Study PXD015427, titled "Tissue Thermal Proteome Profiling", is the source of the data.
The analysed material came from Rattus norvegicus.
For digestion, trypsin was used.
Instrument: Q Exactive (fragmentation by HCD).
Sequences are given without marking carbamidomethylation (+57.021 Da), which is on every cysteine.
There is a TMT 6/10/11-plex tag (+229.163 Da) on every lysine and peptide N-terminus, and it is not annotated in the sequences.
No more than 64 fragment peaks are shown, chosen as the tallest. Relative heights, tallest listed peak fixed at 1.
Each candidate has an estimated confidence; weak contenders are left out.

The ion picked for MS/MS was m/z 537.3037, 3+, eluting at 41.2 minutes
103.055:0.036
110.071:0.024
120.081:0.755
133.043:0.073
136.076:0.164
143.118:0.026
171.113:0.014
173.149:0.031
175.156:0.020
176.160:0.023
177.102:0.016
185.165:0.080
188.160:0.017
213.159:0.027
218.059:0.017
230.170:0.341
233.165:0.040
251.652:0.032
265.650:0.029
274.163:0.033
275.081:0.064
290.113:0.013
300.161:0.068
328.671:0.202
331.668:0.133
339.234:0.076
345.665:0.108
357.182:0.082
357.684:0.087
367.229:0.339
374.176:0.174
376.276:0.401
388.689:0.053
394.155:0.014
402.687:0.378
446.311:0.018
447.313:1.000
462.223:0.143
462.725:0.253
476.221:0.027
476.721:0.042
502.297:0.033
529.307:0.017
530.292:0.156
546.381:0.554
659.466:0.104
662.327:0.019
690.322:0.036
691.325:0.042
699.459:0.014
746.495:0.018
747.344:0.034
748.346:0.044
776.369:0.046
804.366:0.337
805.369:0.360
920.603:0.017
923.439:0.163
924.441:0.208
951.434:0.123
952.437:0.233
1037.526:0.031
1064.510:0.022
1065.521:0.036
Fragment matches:
447.313	y2
120.081	Imm-F
546.381	y3
376.276	y1
402.687	b5^2
230.170	tag ion
367.229	b1
804.366	b5
374.176	b4^2
136.076	Imm-Y
923.439	a6
530.292	b2
951.434	b6
345.665	b3^2
659.466	y4
185.165	internal LV-CO
339.234	a1
133.043	Imm-C(cam)
275.081	internal CGG
776.369	a5
690.322	b3
747.344	b4
502.297	a2
265.650	b2^2
213.159	internal LV
476.221	b6^2
143.118	internal VA-CO
110.071	Imm-H
1064.510	b7
662.327	a3
218.059	internal CG
171.113	internal VA
ID: HYCGGFLVAK [99%]
Mods: only the fixed ones
Calculated monoisotopic mass: 1608.8852 Da
Bond coverage: 9 of 9
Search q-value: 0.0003
Measured neutral mass: 1608.889 Da
Order taken from the database: none